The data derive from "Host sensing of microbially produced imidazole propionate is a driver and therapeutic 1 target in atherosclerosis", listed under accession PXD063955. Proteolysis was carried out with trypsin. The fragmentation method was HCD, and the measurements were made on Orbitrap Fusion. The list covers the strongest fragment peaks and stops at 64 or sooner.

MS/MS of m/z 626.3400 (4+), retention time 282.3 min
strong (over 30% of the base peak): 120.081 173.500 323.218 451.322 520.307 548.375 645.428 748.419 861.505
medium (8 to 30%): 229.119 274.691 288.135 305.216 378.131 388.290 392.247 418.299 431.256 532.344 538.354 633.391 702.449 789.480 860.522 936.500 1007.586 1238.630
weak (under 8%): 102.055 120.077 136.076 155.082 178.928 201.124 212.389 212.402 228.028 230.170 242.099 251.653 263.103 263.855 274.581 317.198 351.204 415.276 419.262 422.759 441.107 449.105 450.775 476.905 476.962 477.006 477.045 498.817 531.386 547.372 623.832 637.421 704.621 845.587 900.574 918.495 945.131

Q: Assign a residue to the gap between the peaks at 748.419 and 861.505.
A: For a gap of 113.086, the match is leucine or isoleucine (L/I), with residue mass 113.084.

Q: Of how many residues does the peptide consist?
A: Residue count: 18.

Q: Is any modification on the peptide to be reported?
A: Yes, it is modified: a TMTpro tag on the N-terminus and a TMTpro tag on K18.

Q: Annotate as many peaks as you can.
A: 451.32 -> y1, 548.38 -> y2, 274.69 -> y2^2+, 645.43 -> y3, 323.22 -> y3^2+, 702.45 -> y4, 789.48 -> y5, 860.52 -> y6, 1007.59 -> y7, 392.25 -> b1, 520.31 -> b2, 633.39 -> b3, 748.42 -> b4, 861.51 -> b5, 1238.63 -> b8, 155.08 -> int GP, 201.12 -> int LD-CO, 229.12 -> int LD, 263.10 -> int FD, 378.13 -> int FDD, 120.08 -> imm. F, 305.22 -> intact tag

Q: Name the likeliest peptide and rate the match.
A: (+304.21)-SQLDLFDDVGTFASGPPK(+304.21)
Probability correct: 0.99

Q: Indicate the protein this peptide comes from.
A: ADP-ribosylation factor GTPase-activating protein 2 (Arfgap2, Q99K28), residues 339 to 356.